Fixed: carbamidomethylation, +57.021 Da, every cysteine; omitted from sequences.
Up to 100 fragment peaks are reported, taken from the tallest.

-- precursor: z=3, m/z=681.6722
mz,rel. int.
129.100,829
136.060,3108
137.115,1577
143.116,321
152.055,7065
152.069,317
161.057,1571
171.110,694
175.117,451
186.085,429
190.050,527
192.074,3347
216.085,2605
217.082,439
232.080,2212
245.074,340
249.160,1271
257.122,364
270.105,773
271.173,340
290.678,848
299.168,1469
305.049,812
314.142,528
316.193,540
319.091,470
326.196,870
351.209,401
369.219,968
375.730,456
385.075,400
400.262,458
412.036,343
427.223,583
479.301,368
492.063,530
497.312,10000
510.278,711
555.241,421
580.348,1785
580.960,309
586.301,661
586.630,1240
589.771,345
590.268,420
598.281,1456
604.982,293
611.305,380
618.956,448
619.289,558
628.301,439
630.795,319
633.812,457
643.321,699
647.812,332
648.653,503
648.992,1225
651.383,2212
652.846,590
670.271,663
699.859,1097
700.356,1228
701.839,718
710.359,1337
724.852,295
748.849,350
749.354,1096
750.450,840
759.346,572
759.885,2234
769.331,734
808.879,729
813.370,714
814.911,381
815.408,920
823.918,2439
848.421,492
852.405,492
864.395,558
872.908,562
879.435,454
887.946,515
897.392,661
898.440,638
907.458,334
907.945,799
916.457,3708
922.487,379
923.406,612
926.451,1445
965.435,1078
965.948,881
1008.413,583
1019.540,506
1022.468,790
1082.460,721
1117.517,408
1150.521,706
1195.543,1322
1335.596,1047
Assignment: IGQQVDREPGDVAT[+79.9663]PPRK (0.99)
Molecular formula: C83H140N27O31P; Monoisotopic mass: 2041.9946 Da; Precursor error: +0.1 ppm; Protein match: Origin recognition complex subunit 6 (ORC6, Q9Y5N6); Order taken from the database: R7-E8, P9-D11, A13-T14, P16-K18
Fragment assignments:
| m/z | ion |
|---|---|
| 400.262 | y3 |
| 497.312 | y4 |
| 249.160 | y4(2+) |
| 749.354 | y6 |
| 848.421 | y7 |
| 1117.517 | y10 |
| 701.839 | y12(2+) |
| 759.346 | y13(2+) |
| 808.879 | y14(2+) |
| 872.908 | y15(2+) |
| 965.435 | y17(2+) |
| 171.110 | b2 |
| 299.168 | b3 |
| 427.223 | b4 |
| 926.451 | b8 |
| 1195.543 | b11 |
| 598.281 | b11(2+) |
| 647.812 | b12(2+) |
| 129.100 | y1-H2O |
| 479.301 | y4-H2O |
| 580.348 | y5-H3PO4 |
| 290.678 | y5-H3PO4(2+) |
| 651.383 | y6-H3PO4 |
| 326.196 | y6-H3PO4(2+) |
| 750.450 | y7-H3PO4 |
| 375.730 | y7-H3PO4(2+) |
| 922.487 | y9-H3PO4 |
| 1019.540 | y10-H3PO4 |
| 510.278 | y10-H3PO4(2+) |
| 652.846 | y12-H3PO4(2+) |
| 710.359 | y13-H3PO4(2+) |
| 759.885 | y14-H3PO4(2+) |
| 823.918 | y15-H3PO4(2+) |
| 864.395 | y15-NH3(2+) |
| 887.946 | y16-H3PO4(2+) |
| 916.457 | y17-H3PO4(2+) |
| 589.771 | b11-NH3(2+) |
| 724.852 | b14-H3PO4(2+) |
| 813.370 | b15-H2O(2+) |
| 143.116 | a2 |
| 271.173 | a3 |
| 648.992 | parent-H3PO4(3+) |
| 186.085 | internal GQ |
| 257.122 | internal QQ |
| 270.105 | internal PGD |
| 314.142 | internal GQQ |
| 351.209 | internal PPR |
| 590.268 | b11-NH3(2+) isotope |
| 965.948 | y17(2+) isotope |

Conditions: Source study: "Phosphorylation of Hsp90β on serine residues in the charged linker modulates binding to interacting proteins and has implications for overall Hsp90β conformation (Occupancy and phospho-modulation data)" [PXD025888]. The sample derives from Homo sapiens. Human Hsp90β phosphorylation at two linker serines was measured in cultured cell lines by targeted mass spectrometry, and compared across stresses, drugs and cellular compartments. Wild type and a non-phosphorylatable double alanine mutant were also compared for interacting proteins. Instrument for these spectra: Orbitrap Fusion.